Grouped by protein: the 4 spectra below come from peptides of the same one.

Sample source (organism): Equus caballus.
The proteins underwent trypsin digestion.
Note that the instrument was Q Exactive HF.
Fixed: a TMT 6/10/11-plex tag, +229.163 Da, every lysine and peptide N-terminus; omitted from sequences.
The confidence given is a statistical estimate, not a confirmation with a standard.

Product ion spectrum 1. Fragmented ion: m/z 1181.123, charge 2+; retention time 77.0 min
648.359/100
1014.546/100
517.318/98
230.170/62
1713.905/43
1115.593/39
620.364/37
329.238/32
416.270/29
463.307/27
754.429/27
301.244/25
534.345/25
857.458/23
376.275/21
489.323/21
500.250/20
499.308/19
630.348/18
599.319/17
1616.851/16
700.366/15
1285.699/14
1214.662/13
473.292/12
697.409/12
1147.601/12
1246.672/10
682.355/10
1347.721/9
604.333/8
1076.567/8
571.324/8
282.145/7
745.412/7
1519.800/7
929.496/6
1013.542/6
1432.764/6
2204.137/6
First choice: VSTMPPSFAVTPYGYASK
Confidence in the match: 99%
Ions assigned: 376.275 = y1, 463.307 = y2, 534.345 = y3, 697.409 = y4, 754.429 = y5, 1014.546 = y7, 1115.593 = y8, 1214.662 = y9, 1285.699 = y10, 1432.764 = y11, 1519.800 = y12, 1616.851 = y13, 1713.905 = y14, 857.458 = y14(2+), 329.238 = b1, 416.270 = b2, 517.318 = b3, 648.359 = b4, 745.412 = b5, 929.496 = b7, 1076.567 = b8, 1147.601 = b9, 1246.672 = b10, 1347.721 = b11, 599.319 = y9-NH3(2+), 499.308 = b3-H2O, 630.348 = b4-H2O, 301.244 = a1, 489.323 = a3, 620.364 = a4, 282.145 = int(PPS), 500.250 = int(PPSFA), 230.170 = intact tag

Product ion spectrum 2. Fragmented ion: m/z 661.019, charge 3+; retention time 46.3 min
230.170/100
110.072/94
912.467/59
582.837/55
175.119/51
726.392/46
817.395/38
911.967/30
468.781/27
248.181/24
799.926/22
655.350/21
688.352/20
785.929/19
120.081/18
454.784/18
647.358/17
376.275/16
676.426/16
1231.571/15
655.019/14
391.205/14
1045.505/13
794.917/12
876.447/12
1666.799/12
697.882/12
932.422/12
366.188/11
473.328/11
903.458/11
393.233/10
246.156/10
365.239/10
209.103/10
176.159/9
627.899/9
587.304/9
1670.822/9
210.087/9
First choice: YKGELDETGFHAR
Confidence in the match: 99%
Ions assigned: 175.119 = y1, 246.156 = y2, 587.304 = y5, 688.352 = y6, 817.395 = y7, 932.422 = y8, 1045.505 = y9, 1231.571 = y11, 794.917 = y12(2+), 393.233 = b1, 468.781 = b4(2+), 582.837 = b6(2+), 647.358 = b7(2+), 697.882 = b8(2+), 726.392 = b9(2+), 799.926 = b10(2+), 366.188 = y3-NH3, 365.239 = a1, 655.019 = parent-H2O(3+), 655.350 = parent-NH3(3+), 209.103 = int(HA), 110.072 = imm. H, 120.081 = imm. F, 230.170 = intact tag

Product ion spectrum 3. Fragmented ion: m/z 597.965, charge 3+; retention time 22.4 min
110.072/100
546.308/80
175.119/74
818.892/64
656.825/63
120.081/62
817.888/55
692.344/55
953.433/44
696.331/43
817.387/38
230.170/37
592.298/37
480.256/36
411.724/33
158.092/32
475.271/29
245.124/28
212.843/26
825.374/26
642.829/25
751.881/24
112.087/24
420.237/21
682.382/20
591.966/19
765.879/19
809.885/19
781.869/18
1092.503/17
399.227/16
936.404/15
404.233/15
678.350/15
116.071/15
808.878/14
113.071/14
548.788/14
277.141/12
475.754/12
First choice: SSAAHRQESEAFSR
Confidence in the match: 99%
Ions assigned: 175.119 = y1, 480.256 = y4, 696.331 = y6, 825.374 = y7, 953.433 = y8, 404.233 = b2, 475.271 = b3, 546.308 = b4, 420.237 = b6(2+), 548.788 = b8(2+), 656.825 = b10(2+), 692.344 = b11(2+), 765.879 = b12(2+), 158.092 = y1-NH3, 245.124 = y2-NH3, 936.404 = y8-NH3, 1092.503 = y9-NH3, 411.724 = b6-NH3(2+), 475.754 = b7-NH3(2+), 591.966 = parent-H2O(3+), 110.072 = imm. H, 112.087 = imm. R-NH3, 120.081 = imm. F, 230.170 = intact tag, 592.298 = parent-H2O(3+)+i

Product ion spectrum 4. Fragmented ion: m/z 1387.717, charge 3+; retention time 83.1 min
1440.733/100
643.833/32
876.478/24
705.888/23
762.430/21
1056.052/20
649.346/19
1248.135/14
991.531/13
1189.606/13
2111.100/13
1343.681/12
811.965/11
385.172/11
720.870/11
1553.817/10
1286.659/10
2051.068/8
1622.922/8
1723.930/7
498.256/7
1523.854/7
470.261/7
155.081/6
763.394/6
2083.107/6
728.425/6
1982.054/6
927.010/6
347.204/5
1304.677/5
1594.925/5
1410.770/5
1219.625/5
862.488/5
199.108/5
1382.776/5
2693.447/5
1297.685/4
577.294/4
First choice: SRPSAPWTGQIIVTEEEPTEGIIPGPPTDLSVTEATR
Confidence in the match: 99%
Ions assigned: 347.204 = y3, 577.294 = y5, 763.394 = y7, 876.478 = y8, 1189.606 = y11, 1286.659 = y12, 643.833 = y12(2+), 1343.681 = y13, 1440.733 = y14, 720.870 = y14(2+), 1553.817 = y15, 2051.068 = y20, 728.425 = b5, 1297.685 = b10, 649.346 = b10(2+), 1410.770 = b11, 705.888 = b11(2+), 1523.854 = b12, 762.430 = b12(2+), 1622.922 = b13, 811.965 = b13(2+), 862.488 = b14(2+), 927.010 = b15(2+), 1982.054 = b16, 2111.100 = b17, 1056.052 = b17(2+), 1219.625 = b20(2+), 1248.135 = b21(2+), 1304.677 = b22(2+), 1382.776 = a11, 1594.925 = a13, 2083.107 = a17, 155.081 = int(PG), 199.108 = int(PT), 385.172 = int(PTEG), 498.256 = int(PTEGI)

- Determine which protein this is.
  Myomesin-1 (MYOM1, A0A9L0SLX0).